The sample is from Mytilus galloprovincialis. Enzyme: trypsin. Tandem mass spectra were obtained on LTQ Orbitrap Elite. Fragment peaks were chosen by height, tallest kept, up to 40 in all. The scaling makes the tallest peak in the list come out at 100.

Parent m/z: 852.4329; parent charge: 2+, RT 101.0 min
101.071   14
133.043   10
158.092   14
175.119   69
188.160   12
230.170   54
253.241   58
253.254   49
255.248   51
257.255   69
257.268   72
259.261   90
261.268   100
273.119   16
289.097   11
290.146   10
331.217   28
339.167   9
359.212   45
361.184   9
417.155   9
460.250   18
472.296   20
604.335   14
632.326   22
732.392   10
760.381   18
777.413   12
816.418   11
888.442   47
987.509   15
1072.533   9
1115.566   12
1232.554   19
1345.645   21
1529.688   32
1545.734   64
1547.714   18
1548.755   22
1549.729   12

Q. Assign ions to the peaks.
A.
- 175.12: y1
- 230.17: intact tag
- 888.44: b5
- 359.21: b1
- 331.22: a1
- 632.33: b3
- 1345.65: y11
- 472.30: b2
- 1232.55: y10
- 760.38: b4
- 460.25: y4
- 273.12: y2-NH3
- 987.51: b6
- 158.09: y1-NH3
- 101.07: imm(Q)
- 604.34: a3
- 1115.57: b7
- 816.42: y7
- 133.04: imm(C(cam))
- 290.15: y2
- 732.39: a4
- 417.16: internal C(cam)QQ
- 361.18: y3
- 1072.53: y9

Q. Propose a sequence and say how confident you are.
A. (tmt)-ELC(cam)QQVQEVADR
Confidence in the match: 99%

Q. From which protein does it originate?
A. RNA helicase (MGAL_10B024638, A0A8B6FPS5), residues 345 to 356.

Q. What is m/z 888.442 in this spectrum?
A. It is b5 at m/z 888.442: the first 5 residues (ELCQQ), charge 1+.